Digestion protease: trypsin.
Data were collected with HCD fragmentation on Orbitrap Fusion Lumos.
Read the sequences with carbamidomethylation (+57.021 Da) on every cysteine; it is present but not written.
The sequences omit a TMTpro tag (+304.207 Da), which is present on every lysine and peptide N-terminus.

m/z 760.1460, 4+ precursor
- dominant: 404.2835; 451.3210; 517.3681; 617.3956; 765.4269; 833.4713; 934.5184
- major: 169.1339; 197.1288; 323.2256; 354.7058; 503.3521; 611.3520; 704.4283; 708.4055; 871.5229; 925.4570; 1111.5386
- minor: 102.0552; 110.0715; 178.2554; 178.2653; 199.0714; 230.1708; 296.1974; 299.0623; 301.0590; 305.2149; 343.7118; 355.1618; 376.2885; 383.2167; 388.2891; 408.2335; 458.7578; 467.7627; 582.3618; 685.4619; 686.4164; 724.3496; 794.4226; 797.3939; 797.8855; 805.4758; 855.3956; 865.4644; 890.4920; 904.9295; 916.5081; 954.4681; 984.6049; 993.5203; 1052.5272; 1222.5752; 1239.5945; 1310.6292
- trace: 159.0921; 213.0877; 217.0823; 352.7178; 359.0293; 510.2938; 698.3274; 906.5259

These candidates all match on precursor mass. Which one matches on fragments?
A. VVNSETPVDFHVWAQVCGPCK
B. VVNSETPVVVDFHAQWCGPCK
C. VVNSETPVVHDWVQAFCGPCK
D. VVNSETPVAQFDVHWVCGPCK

Best fit: B

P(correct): 99%
Peaks accounted for: y1 (451.3210), y2 (611.3520), y3 (708.4055), y3^2+ (354.7058), y4 (765.4269), y4^2+ (383.2167), y5 (925.4570), y6 (1111.5386), y7 (1239.5945), y8 (1310.6292), y9^2+ (724.3496), y10^2+ (797.8855), y11^2+ (855.3956), y12^2+ (904.9295), y13^2+ (954.4681), y15^2+ (1052.5272), b1 (404.2835), b2 (503.3521), b3 (617.3956), b4 (704.4283), b5 (833.4713), b6 (934.5184), y7-NH3 (1222.5752), b4-H2O (686.4164), b6-H2O (916.5081), a1 (376.2885), a5 (805.4758), a6 (906.5259), int(PV-CO) (169.1339), int(PV) (197.1288), int(SE-H2O) (199.0714), int(SE) (217.0823), int(PVV) (296.1974), int(PVVVD) (510.2938), immonium E (102.0552), immonium H (110.0715), immonium W (159.0921), cleaved tag (305.2149)